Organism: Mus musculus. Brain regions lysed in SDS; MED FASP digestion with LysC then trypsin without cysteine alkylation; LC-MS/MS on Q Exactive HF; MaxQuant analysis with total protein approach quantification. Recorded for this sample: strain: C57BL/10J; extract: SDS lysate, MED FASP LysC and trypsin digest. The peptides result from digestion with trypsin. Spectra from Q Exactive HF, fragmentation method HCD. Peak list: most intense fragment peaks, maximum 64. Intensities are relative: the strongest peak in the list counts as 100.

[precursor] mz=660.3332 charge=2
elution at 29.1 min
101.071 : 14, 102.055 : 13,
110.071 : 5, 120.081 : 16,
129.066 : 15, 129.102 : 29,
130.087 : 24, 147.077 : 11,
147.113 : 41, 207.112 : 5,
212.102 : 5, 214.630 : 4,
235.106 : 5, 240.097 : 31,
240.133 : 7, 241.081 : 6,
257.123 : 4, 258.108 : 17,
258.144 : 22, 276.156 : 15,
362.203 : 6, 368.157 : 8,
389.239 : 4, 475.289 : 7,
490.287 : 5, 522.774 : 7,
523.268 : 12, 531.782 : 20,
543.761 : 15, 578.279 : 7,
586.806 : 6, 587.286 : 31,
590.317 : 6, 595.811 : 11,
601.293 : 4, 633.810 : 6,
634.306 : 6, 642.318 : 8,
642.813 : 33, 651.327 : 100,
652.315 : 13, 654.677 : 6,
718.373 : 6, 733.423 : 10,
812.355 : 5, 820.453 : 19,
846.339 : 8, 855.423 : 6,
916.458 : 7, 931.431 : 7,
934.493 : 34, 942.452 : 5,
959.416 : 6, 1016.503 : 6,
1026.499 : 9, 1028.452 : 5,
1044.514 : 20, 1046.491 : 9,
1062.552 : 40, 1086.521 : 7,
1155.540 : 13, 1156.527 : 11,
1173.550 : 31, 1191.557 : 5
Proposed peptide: EQQNSSRTLEK
Confidence: 0.99
Mods: none
Calculated mass: 1318.6477 Da
Bond coverage: 9 of 10
Protein: Septin-7 (Septin7, O55131)
Specificity: one end was not made by the enzyme
Order not fixed by the main ion series: S6-R7
Fragment ions:
* 651.327 = prec-H2O^2
* 147.113 = y1
* 1062.552 = y9
* 934.493 = y8
* 587.286 = b10^2
* 240.097 = b2-H2O
* 1173.550 = b10
* 129.102 = y1-H2O
* 130.087 = y1-NH3
* 258.144 = y2-H2O
* 1044.514 = b9
* 531.782 = y9^2
* 820.453 = y7
* 258.108 = b2
* 276.156 = y2
* 101.071 = imm. Q
* 1155.540 = b10-H2O
* 102.055 = a1
* 523.268 = y9-NH3^2
* 595.811 = y10^2
* 1156.527 = b10-NH3
* 733.423 = y6
* 1026.499 = b9-H2O
* 368.157 = b3-H2O
* 578.279 = b10-H2O^2
* 522.774 = y9-H2O^2
* 931.431 = b8
* 586.806 = y10-H2O^2
* 241.081 = b2-NH3
* 812.355 = b7-H2O
* 490.287 = y4
* 389.239 = y3
* 257.123 = int(QQ)